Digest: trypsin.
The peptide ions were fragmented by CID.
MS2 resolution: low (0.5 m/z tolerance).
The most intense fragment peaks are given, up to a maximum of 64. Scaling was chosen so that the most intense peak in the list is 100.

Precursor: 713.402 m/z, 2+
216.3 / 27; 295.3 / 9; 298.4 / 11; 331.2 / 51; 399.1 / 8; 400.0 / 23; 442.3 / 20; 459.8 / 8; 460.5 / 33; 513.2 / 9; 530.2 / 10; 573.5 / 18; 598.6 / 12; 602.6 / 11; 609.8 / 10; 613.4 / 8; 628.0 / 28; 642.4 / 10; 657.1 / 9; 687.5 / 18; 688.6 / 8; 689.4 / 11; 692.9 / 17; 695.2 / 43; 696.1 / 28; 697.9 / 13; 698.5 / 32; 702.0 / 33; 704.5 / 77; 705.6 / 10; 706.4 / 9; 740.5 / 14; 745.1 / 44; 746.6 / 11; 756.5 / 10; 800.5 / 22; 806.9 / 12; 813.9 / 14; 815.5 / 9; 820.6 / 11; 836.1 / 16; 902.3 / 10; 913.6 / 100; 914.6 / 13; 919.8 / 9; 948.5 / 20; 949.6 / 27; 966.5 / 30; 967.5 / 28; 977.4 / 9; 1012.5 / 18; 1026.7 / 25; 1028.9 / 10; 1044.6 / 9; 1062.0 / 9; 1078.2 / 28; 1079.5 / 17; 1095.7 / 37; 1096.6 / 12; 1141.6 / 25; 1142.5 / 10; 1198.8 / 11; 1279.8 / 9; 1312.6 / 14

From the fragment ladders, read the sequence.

Taking the precursor at m/z 713.402 with its charge of 2+, we get a neutral mass of 1424.789 Da.

y series read C-terminus first; origin at water plus a proton (19.018):
y? 331.2: +312.2 = a mass that would fit R + R
y? 460.5: +129.3 = E
y? 573.5: +113.0 = L/I
y? 800.5: +227.0 = a gap that fits A + R, or K/Q + V, or L/I + N (order open)
y? 913.6: +113.1 = L/I
y? 1026.7: +113.1 = L/I
y? 1198.8: +172.1 = a gap that fits A + T, or D + G (order open)
y? 1312.6: +113.8 = N
Delta mass, final y ion to intact peptide (MH+): 113.2 = L/I

b series (read from the N-terminus; start 1.007, a proton):
b? 513.2: +512.2 = an unresolved gap
b? 740.5: +227.3 = a gap that fits A + R, or K/Q + V, or L/I + N (order open)
b? 966.5: +226.0 = a gap that fits E + P, or L/I + L/I (order open)
b? 1095.7: +129.2 = E
b? 1279.8: +184.1 = a gap that fits A + L/I, or P + S (order open)
Delta (MH+ - H2O - last b): 128.0 = K/Q

Between the cleavages of b 740.5 and y 800.5, by the precursor mass: 114.2 = N
Between the cleavages of b 740.5 and y 573.5, by the precursor mass: 112.8 = L/I

Partial sequence: LN{172.1}LLNLLE{184.1}(K/Q). L = Leu or Ile.

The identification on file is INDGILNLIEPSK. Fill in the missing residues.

- DG: calculated 172.048, observed 172.1
- PS: calculated 184.085, observed 184.1
Peptide mass: 1424.787 Da (calculated).

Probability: 99%
Peaks accounted for:
y3: 331.2
y4: 460.5
y5: 573.5
y7: 800.5
y8: 913.6
y9: 1026.7
y11: 1198.8
y12: 1312.6
y12²⁺: 657.1
b5: 513.2
b7: 740.5
b9: 966.5
b10: 1095.7
b12: 1279.8
y4-H2O: 442.3
b9-H2O: 948.5
b9-NH3: 949.6
prec-H2O²⁺: 704.5
y8 13C: 914.6
b10 13C: 1096.6